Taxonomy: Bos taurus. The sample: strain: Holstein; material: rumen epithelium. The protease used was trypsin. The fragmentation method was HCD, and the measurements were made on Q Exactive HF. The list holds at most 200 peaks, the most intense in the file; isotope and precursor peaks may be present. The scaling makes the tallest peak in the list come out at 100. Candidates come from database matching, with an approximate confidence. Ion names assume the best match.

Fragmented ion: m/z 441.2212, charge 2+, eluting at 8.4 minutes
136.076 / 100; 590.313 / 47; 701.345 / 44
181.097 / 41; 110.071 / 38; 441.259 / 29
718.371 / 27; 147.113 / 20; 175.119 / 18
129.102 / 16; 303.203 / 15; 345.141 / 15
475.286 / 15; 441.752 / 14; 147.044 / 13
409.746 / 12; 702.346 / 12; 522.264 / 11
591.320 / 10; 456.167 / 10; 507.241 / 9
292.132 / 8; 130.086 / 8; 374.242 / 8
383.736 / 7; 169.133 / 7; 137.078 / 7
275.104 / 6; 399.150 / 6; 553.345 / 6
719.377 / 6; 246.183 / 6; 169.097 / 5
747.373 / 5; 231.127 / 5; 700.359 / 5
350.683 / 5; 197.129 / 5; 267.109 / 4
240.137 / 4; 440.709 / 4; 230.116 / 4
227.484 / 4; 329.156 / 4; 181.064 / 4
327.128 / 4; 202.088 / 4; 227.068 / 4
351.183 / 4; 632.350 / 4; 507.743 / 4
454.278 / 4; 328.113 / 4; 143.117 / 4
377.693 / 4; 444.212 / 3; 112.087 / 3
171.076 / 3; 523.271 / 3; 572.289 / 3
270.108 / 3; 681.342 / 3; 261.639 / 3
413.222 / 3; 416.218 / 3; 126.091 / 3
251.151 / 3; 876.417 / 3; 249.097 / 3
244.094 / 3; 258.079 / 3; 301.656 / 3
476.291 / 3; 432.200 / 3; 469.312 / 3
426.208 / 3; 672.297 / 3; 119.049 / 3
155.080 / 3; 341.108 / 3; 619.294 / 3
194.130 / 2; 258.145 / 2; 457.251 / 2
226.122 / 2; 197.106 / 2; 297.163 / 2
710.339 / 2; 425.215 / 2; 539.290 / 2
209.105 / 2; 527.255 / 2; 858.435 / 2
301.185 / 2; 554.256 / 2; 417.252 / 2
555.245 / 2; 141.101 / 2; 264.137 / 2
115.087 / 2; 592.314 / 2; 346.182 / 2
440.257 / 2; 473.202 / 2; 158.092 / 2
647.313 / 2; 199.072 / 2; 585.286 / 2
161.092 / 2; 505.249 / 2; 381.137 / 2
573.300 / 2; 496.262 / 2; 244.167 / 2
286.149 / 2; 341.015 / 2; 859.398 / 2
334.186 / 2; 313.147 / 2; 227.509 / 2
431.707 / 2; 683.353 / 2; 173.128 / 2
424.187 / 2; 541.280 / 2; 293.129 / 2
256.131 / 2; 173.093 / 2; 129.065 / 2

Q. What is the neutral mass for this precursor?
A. The neutral mass is 880.428 Da, from (m/z − 1.00728) × 2.

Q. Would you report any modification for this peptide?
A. None to report.

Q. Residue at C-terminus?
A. Lysine, written K.

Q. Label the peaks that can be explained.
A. 147.113 = y1 +K; 246.183 = y2 +V; 303.203 = y3 +G; 374.242 = y4 +A; 475.286 = y5 +T; 590.313 = y6 +D; 718.371 = y7 +Q; 292.132 = b2 +YQ; 129.102 = y1-18; 130.086 = y1-17; 573.300 = y6-17; 700.359 = y7-18; 701.345 = y7-17; 350.683 = y7-18^2; 275.104 = b2-17; 264.137 = a2; 129.065 = internal AG; 155.080 = internal TA-18; 173.093 = internal TA; 230.116 = internal TAG; 244.094 = internal QD; 327.128 = internal QDT-18; 345.141 = internal QDT; 136.076 = imm Y; 137.078 = imm Y isotope; 351.183 = y7-18^2 isotope; 476.291 = y5 isotope; 591.320 = y6 isotope; 702.346 = y7-17 isotope; 719.377 = y7 isotope

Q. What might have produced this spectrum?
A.
  YQDTAGVK (confidence 99%)

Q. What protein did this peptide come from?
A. ATP-citrate synthase (ACLY, Q32PF2), residues 694 to 701.

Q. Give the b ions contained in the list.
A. b2.